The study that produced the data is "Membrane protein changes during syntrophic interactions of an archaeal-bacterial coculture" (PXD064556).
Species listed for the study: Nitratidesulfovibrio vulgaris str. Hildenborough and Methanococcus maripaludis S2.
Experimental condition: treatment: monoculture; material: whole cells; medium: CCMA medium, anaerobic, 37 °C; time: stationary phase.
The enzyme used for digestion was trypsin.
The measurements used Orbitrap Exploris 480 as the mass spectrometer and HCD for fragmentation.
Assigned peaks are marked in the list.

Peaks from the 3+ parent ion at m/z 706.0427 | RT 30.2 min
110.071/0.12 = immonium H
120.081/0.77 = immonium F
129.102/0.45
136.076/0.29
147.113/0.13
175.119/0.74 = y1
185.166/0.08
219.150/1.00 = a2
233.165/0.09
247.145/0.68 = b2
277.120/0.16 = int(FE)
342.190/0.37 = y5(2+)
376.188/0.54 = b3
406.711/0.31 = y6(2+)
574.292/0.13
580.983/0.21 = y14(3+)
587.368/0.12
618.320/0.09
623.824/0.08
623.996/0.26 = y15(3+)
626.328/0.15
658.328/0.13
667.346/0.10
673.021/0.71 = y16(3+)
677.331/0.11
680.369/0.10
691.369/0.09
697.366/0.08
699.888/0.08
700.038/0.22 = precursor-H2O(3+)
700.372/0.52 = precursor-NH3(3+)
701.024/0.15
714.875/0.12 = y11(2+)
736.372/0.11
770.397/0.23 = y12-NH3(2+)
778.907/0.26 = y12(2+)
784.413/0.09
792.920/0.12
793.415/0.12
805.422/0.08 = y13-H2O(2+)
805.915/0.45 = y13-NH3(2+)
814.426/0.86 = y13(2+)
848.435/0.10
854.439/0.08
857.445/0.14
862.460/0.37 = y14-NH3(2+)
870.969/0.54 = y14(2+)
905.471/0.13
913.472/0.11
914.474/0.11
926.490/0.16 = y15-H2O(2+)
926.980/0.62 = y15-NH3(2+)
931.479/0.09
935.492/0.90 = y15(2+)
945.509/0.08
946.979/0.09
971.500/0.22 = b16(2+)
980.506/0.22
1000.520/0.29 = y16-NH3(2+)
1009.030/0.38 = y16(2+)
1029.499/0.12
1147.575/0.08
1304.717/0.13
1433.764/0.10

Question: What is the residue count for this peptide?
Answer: Peptide length = 17 residues.

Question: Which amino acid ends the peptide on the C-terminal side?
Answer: R (arginine).

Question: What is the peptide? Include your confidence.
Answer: {"VFEIAQIFRAEEHNTRR": "99%"}